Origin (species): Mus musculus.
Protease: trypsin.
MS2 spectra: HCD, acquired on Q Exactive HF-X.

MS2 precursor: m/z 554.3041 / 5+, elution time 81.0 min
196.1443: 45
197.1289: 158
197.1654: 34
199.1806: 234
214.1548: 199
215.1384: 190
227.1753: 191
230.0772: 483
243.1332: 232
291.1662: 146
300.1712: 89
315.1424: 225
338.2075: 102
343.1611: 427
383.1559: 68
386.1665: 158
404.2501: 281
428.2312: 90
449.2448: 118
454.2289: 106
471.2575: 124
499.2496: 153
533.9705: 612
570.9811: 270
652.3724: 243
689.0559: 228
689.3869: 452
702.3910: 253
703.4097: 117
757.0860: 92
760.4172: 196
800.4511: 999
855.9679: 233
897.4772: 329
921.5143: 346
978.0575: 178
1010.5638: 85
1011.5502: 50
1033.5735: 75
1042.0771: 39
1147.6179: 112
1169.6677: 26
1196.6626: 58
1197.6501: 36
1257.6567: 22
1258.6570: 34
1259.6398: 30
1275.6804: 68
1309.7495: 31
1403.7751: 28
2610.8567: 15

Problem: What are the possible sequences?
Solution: {"GVNDLWQILEPVKQHIHLQDLSGK": "very strong"}

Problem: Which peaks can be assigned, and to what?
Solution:
197.1289 internal PV
199.1806 internal IL-CO
215.1384 internal LE-CO
227.1753 internal IL
230.0772 internal ND
243.1332 internal LE
291.1662 y3+
300.1712 internal LW
315.1424 internal WQ
343.1611 internal NDL
386.1665 b4+
404.2501 y4+
428.2312 internal LWQ
449.2448 y8++
471.2575 a5+
499.2496 b5+
533.9705 y14+++
652.3724 y17+++
702.3910 y12++
757.0860 y19+++
760.4172 y7+
800.4511 y14++
855.9679 y15-H2O++
897.4772 y8+
921.5143 y16++
978.0575 y17++
1010.5638 y9+
1033.5735 y18-NH3++
1042.0771 y18++
1147.6179 y10+
1258.6570 y11-NH3+
1275.6804 y11+
1403.7751 y12+

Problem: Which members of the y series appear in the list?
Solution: y3, y4, y7, y8, y9, y10, y11, y12, y14, y16, y17, y18 and y19.

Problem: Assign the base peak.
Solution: At m/z 800.4511 the ion is y14++, which denotes the last 14 residues (PVKQHIHLQDLSGK), charge 2+.

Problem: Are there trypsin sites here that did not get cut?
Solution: The chain stayed uncut after K13, which makes 1.